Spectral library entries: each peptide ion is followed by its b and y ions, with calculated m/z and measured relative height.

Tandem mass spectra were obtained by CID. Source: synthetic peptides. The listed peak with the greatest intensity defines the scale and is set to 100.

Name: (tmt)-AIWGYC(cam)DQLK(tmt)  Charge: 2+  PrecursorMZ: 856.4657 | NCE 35
1. 301.207  29 (b1+)
2. 376.276  28 (y1+)
3. 414.291  52 (b2+)
4. 489.360  11 (y2+)
5. 556.784  4 (y7++)
6. 600.371  56 (b3+)
7. 617.418  100 (y3+)
8. 649.824  6 (y8++)
9. 657.392  27 (b4+)
10. 706.366  2 (y9++)
11. 732.445  14 (y4+)
12. 820.456  25 (b5+)
13. 892.476  25 (y5+)
14. 980.486  11 (b6+)
15. 1055.539  23 (y6+)
16. 1095.513  92 (b7+)
17. 1112.561  89 (y7+)
18. 1223.572  11 (b8+)
19. 1298.640  80 (y8+)
20. 1336.656  38 (b9+)
21. 1411.724  26 (y9+)

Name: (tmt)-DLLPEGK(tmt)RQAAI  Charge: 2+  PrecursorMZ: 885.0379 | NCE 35
1. 345.197  22 (b1+)
2. 458.281  25 (b2+)
3. 486.811  8 (y7++)
4. 558.336  2 (y5+)
5. 571.365  31 (b3+)
6. 599.859  24 (y9++)
7. 656.401  11 (y10++)
8. 668.418  3 (b4+)
9. 684.424  5 (b8++)
10. 712.943  100 (y11++)
11. 748.453  7 (b9++)
12. 783.972  9 (b10++)
13. 797.461  22 (b5+)
14. 819.491  30 (b11++)
15. 915.594  2 (y6+)
16. 972.615  28 (y7+)
17. 1101.658  2 (y8+)
18. 1198.711  59 (y9+)
19. 1211.740  2 (b7+)
20. 1311.795  8 (y10+)
21. 1424.879  9 (y11+)

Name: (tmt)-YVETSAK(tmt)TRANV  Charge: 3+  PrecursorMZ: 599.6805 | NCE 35
1. 230.137  40 (y4++)
2. 393.234  30 (b1+)
3. 459.267  10 (y4+)
4. 492.302  40 (b2+)
5. 538.325  20 (y8++)
6. 588.849  50 (y9++)
7. 619.363  40 (b7++)
8. 621.345  100 (b3+)
9. 653.370  50 (y10++)
10. 669.887  30 (b8++)
11. 702.904  50 (y11++)
12. 722.392  10 (b4+)
13. 783.456  10 (b10++)
14. 809.424  10 (b5+)

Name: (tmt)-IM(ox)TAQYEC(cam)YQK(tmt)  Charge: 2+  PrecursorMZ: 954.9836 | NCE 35
1. 343.254  44 (b1+)
2. 376.276  47 (y1+)
3. 490.290  20 (b2+)
4. 504.334  31 (y2+)
5. 560.271  2 (y6++)
6. 591.337  19 (b3+)
7. 624.300  2 (y7++)
8. 659.819  2 (y8++)
9. 662.374  29 (b4+)
10. 667.398  43 (y3+)
11. 710.342  2 (y9++)
12. 783.860  5 (y10++)
13. 790.433  46 (b5+)
14. 827.428  100 (y4+)
15. 956.471  7 (y5+)
16. 1082.539  54 (b7+)
17. 1119.534  78 (y6+)
18. 1242.570  12 (b8+)
19. 1247.593  51 (y7+)
20. 1318.630  51 (y8+)
21. 1405.633  19 (b9+)
22. 1419.678  49 (y9+)
23. 1533.692  35 (b10+)
24. 1566.713  41 (y10+)

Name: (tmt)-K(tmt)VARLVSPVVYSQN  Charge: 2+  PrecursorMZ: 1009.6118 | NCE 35
1. 348.151  1 (y3+)
2. 511.215  3 (y4+)
3. 587.428  10 (b1+)
4. 606.913  8 (b7++)
5. 610.283  2 (y5+)
6. 655.440  4 (b8++)
7. 686.497  5 (b2+)
8. 704.974  57 (b9++)
9. 709.352  1 (y6+)
10. 754.508  100 (b10++)
11. 757.534  5 (b3+)
12. 806.404  9 (y7+)
13. 836.040  53 (b11++)
14. 879.556  32 (b12++)
15. 893.436  31 (y8+)
16. 913.635  9 (b4+)
17. 943.585  91 (b13++)
18. 992.505  27 (y9+)
19. 1026.719  5 (b5+)
20. 1125.787  42 (b6+)
21. 1212.819  33 (b7+)
22. 1261.690  2 (y11+)
23. 1332.727  4 (y12+)
24. 1408.940  14 (b9+)
25. 1431.795  5 (y13+)
26. 1508.009  19 (b10+)
27. 1671.072  7 (b11+)
28. 1758.104  3 (b12+)

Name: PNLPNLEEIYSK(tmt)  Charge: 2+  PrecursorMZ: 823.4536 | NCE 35
1. 325.187  26 (b3+)
2. 376.276  42 (y1+)
3. 422.240  2 (b4+)
4. 463.308  49 (y2+)
5. 536.283  8 (b5+)
6. 555.816  23 (y7++)
7. 612.837  6 (y8++)
8. 626.371  98 (y3+)
9. 649.367  17 (b6+)
10. 661.364  68 (y9++)
11. 717.906  70 (y10++)
12. 739.455  49 (y4+)
13. 778.409  23 (b7+)
14. 868.498  60 (y5+)
15. 907.452  13 (b8+)
16. 997.540  53 (y6+)
17. 1020.536  23 (b9+)
18. 1110.624  15 (y7+)
19. 1183.599  9 (b10+)
20. 1224.667  8 (y8+)
21. 1270.631  9 (b11+)
22. 1321.720  100 (y9+)
23. 1434.804  9 (y10+)